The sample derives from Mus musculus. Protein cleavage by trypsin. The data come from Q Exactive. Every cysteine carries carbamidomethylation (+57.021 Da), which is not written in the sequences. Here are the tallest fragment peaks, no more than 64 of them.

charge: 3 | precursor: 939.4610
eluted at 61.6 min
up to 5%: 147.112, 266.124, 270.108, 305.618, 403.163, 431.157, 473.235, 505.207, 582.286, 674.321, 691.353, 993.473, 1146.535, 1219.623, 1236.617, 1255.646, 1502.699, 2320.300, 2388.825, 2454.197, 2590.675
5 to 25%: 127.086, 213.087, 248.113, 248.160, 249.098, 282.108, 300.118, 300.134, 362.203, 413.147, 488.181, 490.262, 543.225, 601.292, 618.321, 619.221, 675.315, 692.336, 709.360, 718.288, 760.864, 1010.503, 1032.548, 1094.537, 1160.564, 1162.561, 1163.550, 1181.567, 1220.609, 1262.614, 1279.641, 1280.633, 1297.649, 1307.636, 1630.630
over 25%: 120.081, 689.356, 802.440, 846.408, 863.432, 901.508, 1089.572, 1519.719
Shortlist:
* QHPDTIK[+43.0058]FTSVPDSMGMVLAQQNTK	90%
Mods: carbamylation on K7 | Theoretical neutral mass: 2815.3633 Da | Precursor mass error: -0.8 ppm | Measured neutral mass: 2815.361 Da | Order taken from the database: Q1-H2, D4-I6, T9-V11, P12-D13
Peaks accounted for:
ion	m/z
imm. F	120.081
y1	147.112
internal-PD	213.087
b2-H2O	248.113
y2	248.160
b2-NH3	249.098
b2	266.124
internal-PDS-H2O	282.108
internal-PDS	300.118
y3	362.203
internal-PDSM	431.157
y4-NH3	473.235
internal-PDSMG	488.181
y4	490.262
y5-NH3	601.292
y5	618.321
internal-PDSMGM	619.221
b6-H2O	674.321
b6-NH3	675.315
y6	689.356
b6	692.336
y7	802.440
b7-NH3	846.408
b7	863.432
y8	901.508
b8-NH3	993.473
b8	1010.503
y9	1032.548
y10	1089.572
y11	1220.609
b11-H2O	1279.641
b11-NH3	1280.633
b11	1297.649
y12	1307.636
y14-NH3	1502.699
y14	1519.719
y22	2454.197